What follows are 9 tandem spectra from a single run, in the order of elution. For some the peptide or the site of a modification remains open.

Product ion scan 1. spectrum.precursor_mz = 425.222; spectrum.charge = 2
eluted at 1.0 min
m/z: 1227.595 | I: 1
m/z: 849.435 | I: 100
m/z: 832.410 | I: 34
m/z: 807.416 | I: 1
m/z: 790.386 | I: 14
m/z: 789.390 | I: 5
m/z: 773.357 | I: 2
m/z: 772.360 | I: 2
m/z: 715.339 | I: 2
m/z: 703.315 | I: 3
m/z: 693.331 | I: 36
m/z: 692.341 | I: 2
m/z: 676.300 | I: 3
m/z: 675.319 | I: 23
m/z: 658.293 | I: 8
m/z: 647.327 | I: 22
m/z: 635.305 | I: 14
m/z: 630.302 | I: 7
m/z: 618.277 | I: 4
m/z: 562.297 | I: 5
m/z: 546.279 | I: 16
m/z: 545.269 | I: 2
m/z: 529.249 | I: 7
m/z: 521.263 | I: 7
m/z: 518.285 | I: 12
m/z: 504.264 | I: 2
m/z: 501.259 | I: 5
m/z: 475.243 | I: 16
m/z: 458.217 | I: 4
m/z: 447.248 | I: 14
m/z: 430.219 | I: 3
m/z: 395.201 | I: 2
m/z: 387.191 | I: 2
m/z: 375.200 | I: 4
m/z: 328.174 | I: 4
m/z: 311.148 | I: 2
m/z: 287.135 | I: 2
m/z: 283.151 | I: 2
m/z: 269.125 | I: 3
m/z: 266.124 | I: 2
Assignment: RGNFAER (confidence 0.85); alternatively something unlisted (confidence 0.15)
Calculated mass: 848.4253 Da
Matched intensity: 69%
Bond coverage: 5 of 6
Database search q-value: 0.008
Neutral mass: 848.429 Da
Residues whose order the peaks leave open: G2-N3
Fragment matches:
375.200 → y(3)
693.331 → y(6)
328.174 → b(3)
475.243 → b(4)
546.279 → b(5)
675.319 → b(6)
287.135 → y(2)-NH3
676.300 → y(6)-NH3
311.148 → b(3)-NH3
458.217 → b(4)-NH3
529.249 → b(5)-NH3
658.293 → b(6)-NH3
447.248 → a(4)
518.285 → a(5)
647.327 → a(6)
849.435 → precursor

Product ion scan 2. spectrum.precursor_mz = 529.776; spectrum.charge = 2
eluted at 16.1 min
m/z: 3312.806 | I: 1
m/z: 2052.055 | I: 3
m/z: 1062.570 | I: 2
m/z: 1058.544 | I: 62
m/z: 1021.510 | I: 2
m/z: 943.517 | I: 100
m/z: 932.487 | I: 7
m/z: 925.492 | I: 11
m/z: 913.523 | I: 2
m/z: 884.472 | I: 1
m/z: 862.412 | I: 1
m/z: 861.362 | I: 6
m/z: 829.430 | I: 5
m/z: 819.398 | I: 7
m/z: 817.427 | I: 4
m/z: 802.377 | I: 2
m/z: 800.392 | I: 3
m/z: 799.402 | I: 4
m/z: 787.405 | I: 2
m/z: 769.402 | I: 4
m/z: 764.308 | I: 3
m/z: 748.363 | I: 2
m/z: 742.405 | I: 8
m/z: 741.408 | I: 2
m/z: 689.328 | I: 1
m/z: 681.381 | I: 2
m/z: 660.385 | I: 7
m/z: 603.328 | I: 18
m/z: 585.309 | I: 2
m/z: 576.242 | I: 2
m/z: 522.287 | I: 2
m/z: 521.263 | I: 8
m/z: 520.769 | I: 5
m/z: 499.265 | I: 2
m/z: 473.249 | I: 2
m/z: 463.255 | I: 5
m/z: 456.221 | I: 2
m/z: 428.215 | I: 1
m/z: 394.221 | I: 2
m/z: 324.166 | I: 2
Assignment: DPSRPLSMR (confidence 0.30); alternatively DPSRGKENR (confidence 0.15); alternatively something unlisted (confidence 0.55)
The fragments do not clearly separate these candidates.
Neutral mass: 1057.537 Da
Fragment matches (first sequence):
603.328 → y(5)
943.517 → y(8)
456.221 → b(4)
585.309 → y(5)-H2O
741.408 → y(6)-H2O
742.405 → y(6)-NH3
829.430 → y(7)-NH3
925.492 → y(8)-H2O
463.255 → y(8)-H2O^2
520.769 → precursor-H2O^2
521.263 → precursor-NH3^2
1058.544 → precursor

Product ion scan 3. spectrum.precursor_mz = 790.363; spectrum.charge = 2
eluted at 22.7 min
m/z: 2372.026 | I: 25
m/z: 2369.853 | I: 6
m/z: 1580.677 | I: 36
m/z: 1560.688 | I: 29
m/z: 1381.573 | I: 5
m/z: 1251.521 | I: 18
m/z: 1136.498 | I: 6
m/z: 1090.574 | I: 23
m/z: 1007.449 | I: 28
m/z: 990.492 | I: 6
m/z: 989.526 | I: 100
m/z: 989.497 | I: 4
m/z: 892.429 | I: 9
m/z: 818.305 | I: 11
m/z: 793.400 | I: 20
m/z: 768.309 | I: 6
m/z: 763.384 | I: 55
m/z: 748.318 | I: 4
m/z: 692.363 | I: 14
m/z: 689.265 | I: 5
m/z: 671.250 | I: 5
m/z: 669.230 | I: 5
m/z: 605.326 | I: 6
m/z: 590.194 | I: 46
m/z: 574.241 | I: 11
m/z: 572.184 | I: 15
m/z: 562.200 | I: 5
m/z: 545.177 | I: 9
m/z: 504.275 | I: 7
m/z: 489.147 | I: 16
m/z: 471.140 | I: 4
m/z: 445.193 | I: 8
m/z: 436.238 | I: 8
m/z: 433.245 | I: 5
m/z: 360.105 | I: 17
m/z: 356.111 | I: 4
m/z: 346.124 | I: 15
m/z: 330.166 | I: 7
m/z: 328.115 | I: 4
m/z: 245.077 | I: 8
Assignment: SLENEDEPTESTTK (confidence 0.90)
Calculated mass: 1578.6897 Da
Matched intensity: 19%
Bond coverage: 6 of 13
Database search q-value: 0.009
Neutral mass: 1578.711 Da
Residues whose order the peaks leave open: S1-E3, P8-E10, S11-K14
Fragment matches:
436.238 → y(4)
763.384 → y(7)
892.429 → y(8)
1007.449 → y(9)
1136.498 → y(10)
330.166 → b(3)
671.250 → b(6)-NH3

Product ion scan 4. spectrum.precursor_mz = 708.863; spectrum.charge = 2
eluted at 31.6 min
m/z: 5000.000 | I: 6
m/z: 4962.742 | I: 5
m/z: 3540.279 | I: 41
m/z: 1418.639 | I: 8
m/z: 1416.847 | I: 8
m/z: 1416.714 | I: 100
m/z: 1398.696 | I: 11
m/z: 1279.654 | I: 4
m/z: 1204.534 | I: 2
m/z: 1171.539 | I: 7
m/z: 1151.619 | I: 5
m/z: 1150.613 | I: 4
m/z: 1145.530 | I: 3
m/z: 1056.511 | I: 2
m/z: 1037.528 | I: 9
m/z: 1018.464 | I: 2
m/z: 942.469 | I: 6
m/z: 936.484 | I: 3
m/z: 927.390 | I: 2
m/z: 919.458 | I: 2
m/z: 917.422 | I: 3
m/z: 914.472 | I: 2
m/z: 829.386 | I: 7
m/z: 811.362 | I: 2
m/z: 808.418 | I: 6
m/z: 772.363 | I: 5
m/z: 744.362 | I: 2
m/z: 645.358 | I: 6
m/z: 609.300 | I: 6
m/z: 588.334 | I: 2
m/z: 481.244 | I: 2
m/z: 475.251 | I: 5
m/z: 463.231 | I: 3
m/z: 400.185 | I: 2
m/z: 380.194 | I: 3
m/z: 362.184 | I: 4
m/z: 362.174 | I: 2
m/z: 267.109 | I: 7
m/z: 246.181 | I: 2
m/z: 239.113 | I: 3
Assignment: HELTC[+57.0215]NYRPVK (confidence 0.90)
Calculated mass: 1415.6980 Da
Matched intensity: 52%
Bond coverage: 5 of 10
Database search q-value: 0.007
Neutral mass: 1415.711 Da
Residues whose order the peaks leave open: C5-P9, V10-K11
Fragment matches:
246.181 → y(2)
936.484 → y(7)
1037.528 → y(8)
1150.613 → y(9)
1279.654 → y(10)
267.109 → b(2)
380.194 → b(3)
481.244 → b(4)
1171.539 → b(9)
919.458 → y(7)-NH3
362.184 → b(3)-H2O
463.231 → b(4)-H2O
239.113 → a(2)
1416.714 → precursor
1151.619 → y(9) M+1

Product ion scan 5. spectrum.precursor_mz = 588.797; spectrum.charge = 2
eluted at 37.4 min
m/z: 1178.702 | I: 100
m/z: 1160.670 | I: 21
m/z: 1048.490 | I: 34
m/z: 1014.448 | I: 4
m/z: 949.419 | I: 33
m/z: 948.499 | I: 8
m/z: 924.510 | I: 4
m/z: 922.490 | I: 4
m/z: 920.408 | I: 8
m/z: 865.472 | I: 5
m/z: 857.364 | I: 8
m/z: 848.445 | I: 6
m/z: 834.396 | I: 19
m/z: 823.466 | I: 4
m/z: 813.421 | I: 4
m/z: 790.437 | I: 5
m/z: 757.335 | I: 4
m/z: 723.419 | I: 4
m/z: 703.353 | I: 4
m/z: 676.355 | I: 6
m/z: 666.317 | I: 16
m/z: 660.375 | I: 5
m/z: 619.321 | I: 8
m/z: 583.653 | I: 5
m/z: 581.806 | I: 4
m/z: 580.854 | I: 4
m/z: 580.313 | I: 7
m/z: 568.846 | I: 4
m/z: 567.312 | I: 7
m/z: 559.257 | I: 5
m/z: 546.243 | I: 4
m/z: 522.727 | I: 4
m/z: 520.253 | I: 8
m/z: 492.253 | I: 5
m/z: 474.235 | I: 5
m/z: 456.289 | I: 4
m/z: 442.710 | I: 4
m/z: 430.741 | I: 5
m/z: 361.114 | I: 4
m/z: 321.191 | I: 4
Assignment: KVDMNWLDR (confidence 0.85); alternatively something unlisted (confidence 0.15)
Calculated mass: 1175.5757 Da
Matched intensity: 25%
Bond coverage: 4 of 8
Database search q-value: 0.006
Neutral mass: 1175.579 Da
Residues whose order the peaks leave open: N5-R9
Fragment matches:
703.353 → y(5)
834.396 → y(6)
949.419 → y(7)
1048.490 → y(8)
474.235 → b(4)
757.335 → b(6)-NH3

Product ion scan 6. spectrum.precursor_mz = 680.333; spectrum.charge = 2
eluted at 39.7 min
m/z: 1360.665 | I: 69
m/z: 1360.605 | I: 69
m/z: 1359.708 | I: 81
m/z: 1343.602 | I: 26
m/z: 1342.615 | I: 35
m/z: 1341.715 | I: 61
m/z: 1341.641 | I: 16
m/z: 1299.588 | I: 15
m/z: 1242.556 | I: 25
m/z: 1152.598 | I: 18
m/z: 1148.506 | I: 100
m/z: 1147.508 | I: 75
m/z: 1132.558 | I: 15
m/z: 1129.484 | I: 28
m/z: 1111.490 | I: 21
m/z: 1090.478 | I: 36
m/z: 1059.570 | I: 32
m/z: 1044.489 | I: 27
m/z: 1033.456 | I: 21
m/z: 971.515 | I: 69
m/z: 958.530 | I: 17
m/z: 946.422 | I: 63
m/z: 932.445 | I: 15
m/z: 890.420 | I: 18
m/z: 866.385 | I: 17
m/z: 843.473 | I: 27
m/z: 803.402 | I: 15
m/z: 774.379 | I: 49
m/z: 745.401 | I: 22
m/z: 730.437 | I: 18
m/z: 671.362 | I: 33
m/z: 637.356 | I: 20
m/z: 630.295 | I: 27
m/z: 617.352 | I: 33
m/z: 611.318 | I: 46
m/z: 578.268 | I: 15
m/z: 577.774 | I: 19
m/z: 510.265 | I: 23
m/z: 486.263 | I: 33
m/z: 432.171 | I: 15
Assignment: VLGGSGDYTFTSR (confidence 0.99)
Calculated mass: 1358.6466 Da
Matched intensity: 34%
Bond coverage: 7 of 12
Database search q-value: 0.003
Neutral mass: 1358.651 Da
Residues whose order the peaks leave open: V1-L2, G6-D7, F10-R13
Fragment matches:
510.265 → y(4)
611.318 → y(5)
774.379 → y(6)
946.422 → y(8)
1033.456 → y(9)
1090.478 → y(10)
1147.508 → y(11)
1129.484 → y(11)-H2O
1242.556 → y(12)-H2O
1148.506 → y(11) M+1

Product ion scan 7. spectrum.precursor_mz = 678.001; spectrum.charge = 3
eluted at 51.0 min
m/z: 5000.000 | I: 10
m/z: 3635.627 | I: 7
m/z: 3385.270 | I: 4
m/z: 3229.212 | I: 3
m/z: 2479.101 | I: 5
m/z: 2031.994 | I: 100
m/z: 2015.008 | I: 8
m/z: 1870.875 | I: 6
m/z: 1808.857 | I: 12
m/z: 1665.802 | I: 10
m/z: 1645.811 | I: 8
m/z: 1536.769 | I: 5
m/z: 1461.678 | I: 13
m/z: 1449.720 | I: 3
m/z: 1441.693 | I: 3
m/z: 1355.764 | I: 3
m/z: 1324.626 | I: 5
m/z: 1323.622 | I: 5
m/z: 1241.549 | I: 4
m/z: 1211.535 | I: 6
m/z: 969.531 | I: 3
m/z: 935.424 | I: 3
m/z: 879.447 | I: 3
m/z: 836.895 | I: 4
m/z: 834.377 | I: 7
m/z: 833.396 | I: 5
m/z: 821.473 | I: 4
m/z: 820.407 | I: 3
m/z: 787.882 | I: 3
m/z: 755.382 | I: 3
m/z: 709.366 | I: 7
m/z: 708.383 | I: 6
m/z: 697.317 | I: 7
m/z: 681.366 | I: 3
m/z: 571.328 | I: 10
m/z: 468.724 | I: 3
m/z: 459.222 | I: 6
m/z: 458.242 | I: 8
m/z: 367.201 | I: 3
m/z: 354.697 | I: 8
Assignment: YEEGLADFNTALHLAPDR (confidence 0.85); alternatively something unlisted (confidence 0.15)
Calculated mass: 2030.9698 Da
Matched intensity: 53%
Bond coverage: 5 of 17
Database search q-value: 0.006
Neutral mass: 2030.981 Da
Residues whose order the peaks leave open: Y1-A11, P16-R18
Fragment matches:
458.242 → y(4)
571.328 → y(5)
708.383 → y(6)
354.697 → y(6)^2
821.473 → y(7)
1211.535 → b(11)
1324.626 → b(12)
1461.678 → b(13)
787.882 → b(14)^2
1645.811 → b(15)
2031.994 → precursor

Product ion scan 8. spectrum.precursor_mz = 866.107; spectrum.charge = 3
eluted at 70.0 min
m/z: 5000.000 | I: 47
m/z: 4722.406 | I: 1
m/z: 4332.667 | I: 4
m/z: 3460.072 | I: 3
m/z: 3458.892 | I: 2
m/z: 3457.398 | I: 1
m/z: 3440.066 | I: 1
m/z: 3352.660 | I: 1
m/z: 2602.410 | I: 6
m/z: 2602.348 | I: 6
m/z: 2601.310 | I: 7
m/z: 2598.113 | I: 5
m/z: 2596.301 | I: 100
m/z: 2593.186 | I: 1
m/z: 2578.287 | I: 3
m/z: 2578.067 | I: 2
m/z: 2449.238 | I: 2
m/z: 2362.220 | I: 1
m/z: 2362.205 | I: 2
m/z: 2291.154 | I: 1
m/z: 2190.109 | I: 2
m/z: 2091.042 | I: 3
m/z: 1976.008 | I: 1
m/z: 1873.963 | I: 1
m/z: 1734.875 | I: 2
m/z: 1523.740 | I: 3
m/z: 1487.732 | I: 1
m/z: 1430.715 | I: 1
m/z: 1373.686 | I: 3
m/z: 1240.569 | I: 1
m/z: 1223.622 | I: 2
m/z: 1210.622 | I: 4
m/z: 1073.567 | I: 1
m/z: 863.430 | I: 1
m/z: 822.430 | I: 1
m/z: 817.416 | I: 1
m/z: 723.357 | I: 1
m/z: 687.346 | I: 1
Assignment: FSTLAALDDYKAYDVTYDFIHK (confidence 0.55); alternatively RLNRLSPDTQTLDEAYC[+57.0215]TLSSR (confidence 0.15); alternatively something unlisted (confidence 0.30)
The fragments do not clearly separate these candidates.
Neutral mass: 2595.299 Da
Fragment matches (first sequence):
822.430 → y(6)
2362.205 → y(20)
2449.238 → y(21)

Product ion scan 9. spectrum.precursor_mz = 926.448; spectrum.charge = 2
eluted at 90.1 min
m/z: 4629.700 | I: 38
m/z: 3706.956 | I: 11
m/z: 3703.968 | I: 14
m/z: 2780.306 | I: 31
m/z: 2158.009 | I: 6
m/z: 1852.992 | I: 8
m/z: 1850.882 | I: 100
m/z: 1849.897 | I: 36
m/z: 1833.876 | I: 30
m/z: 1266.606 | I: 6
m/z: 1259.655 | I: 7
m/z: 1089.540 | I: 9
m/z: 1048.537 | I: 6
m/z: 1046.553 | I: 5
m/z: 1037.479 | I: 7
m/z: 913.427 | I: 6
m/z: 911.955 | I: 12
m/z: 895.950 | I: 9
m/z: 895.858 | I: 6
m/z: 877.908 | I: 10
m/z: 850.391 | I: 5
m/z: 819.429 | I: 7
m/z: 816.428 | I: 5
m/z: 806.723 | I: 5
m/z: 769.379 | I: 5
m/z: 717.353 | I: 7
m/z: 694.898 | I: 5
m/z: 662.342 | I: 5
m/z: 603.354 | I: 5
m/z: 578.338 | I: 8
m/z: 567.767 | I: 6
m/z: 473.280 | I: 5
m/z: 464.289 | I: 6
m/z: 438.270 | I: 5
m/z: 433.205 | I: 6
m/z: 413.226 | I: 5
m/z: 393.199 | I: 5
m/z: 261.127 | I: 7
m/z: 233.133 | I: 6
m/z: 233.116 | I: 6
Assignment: MFELELSWVGQVNDGK (confidence 0.75); alternatively something unlisted (confidence 0.25)
Neutral mass: 1850.881 Da
Fragment matches:
433.205 → y(4)
717.353 → y(7)
816.428 → y(8)
1089.540 → y(10)
850.391 → b(7)

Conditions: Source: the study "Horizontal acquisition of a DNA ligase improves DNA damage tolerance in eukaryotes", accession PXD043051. Organism of origin: Adineta vaga. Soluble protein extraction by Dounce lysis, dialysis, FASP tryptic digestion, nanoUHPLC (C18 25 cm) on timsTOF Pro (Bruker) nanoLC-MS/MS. Recorded for this sample: material: whole animal soluble protein extract. For digestion, trypsin was used. The experiment used timsTOF Pro as its mass spectrometer.